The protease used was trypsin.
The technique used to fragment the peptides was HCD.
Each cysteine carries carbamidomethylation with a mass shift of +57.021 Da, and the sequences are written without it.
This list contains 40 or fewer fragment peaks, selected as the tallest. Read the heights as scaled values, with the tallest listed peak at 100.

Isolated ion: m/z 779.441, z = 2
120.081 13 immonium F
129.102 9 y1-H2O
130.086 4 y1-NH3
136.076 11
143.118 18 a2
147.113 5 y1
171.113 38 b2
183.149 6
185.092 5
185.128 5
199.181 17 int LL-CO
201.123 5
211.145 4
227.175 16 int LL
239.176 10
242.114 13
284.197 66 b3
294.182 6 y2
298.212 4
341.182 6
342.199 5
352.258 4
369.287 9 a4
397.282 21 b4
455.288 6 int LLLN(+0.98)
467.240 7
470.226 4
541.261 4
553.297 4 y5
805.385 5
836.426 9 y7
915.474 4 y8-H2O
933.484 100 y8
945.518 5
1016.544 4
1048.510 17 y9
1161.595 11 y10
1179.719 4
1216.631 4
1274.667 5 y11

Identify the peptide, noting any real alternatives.
AVLLLN(+0.98)PPWSTAFK, probability 0.99

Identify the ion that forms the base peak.
That peak, m/z 933.484, is y8: the last 8 residues (PPWSTAFK), charge 1+.

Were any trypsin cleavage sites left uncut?
No.

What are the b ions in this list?
b2, b3 and b4.

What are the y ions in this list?
y1, y2, y5, y7, y8, y9, y10 and y11.